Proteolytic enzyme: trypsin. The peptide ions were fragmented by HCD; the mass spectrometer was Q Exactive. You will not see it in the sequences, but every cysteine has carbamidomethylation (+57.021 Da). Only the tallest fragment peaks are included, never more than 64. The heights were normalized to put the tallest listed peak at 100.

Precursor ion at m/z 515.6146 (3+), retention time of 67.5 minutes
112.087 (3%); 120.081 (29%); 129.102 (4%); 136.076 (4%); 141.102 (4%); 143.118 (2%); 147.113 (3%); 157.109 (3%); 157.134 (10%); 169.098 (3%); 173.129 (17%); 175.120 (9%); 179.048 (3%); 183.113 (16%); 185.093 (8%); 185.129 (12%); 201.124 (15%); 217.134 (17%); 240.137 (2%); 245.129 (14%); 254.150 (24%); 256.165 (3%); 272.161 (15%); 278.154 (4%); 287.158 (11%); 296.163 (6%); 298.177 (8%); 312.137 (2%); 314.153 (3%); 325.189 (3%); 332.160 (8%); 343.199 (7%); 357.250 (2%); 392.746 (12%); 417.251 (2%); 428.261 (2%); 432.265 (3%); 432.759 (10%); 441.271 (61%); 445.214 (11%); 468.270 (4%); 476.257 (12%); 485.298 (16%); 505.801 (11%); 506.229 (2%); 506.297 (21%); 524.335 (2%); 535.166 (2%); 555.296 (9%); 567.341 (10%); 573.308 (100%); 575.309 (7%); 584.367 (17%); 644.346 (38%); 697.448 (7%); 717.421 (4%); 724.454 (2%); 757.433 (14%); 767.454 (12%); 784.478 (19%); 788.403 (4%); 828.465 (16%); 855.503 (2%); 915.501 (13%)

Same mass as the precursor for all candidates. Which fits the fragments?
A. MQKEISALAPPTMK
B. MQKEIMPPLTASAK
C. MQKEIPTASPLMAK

Chosen: A (MQKEISALAPPTMK).

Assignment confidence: confident, 99%
Fragment matches: 573.308 [y(5)]; 644.346 [y(6)]; 254.150 [internal ISA-H2O]; 828.465 [y(8)]; 272.161 [internal ISA]; 757.433 [y(7)]; 915.501 [y(9)]; 476.257 [y(4)]; 287.158 [y(5)²⁺]; 555.296 [y(5)-H2O]; 343.199 [internal SALA]; 575.309 [b(11)-NH3²⁺]; 296.163 [internal PPT]; 788.403 [b(7)]; 278.154 [y(2)]; 129.102 [y(1)-H2O]; 256.165 [internal ALA]; 147.113 [y(1)]